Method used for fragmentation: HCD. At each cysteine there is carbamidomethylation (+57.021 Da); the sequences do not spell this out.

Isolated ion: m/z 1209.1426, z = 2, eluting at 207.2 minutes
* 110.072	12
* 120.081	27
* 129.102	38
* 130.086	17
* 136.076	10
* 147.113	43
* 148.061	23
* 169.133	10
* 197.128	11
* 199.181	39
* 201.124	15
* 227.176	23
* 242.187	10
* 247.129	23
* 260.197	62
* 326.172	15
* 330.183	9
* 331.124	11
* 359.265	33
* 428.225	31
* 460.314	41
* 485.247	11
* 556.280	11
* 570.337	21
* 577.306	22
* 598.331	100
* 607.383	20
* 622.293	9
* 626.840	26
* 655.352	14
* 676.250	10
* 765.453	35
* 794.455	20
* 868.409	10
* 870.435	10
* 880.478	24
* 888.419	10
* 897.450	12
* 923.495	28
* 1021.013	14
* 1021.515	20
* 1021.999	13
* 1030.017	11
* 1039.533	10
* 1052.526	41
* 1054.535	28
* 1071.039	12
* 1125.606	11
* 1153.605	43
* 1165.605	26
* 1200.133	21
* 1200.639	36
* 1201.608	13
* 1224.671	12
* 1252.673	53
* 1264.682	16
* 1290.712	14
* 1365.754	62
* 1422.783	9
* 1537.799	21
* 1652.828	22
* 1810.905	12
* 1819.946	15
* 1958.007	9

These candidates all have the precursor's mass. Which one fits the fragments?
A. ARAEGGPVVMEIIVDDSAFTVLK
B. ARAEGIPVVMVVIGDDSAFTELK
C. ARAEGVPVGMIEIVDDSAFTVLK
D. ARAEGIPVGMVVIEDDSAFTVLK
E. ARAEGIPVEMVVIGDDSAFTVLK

(E)

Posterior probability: 99%
Annotation: 120.081 immonium F, 129.102 y1-18, 130.086 y1-17, 147.113 y1, 169.133 int(PV-28), 197.128 int(PV), 201.124 int(TV), 242.187 y2-18, 260.197 y2, 326.172 int(PVE), 330.183 int(MVV), 359.265 y3, 428.225 b4, 460.314 y4, 485.247 b5, 556.280 int(PVEMV), 570.337 a6, 577.306 b11^2, 598.331 b6, 607.383 y5, 626.840 b12^2, 655.352 int(PVEMVV), 765.453 y7, 794.455 b8, 870.435 b17^2, 880.478 y8, 897.450 b18-17^2, 923.495 b9, 1021.013 b20-18^2, 1021.515 b20-18^2 13C, 1030.017 b20^2, 1052.526 y10, 1054.535 b10, 1071.039 b21-17^2, 1125.606 a11, 1153.605 b11, 1165.605 y11, 1200.133 prec-18^2, 1200.639 prec-17^2, 1224.671 a12, 1252.673 b12, 1264.682 y12, 1365.754 b13, 1422.783 b14, 1537.799 b15, 1652.828 b16, 1810.905 b18, 1819.946 y17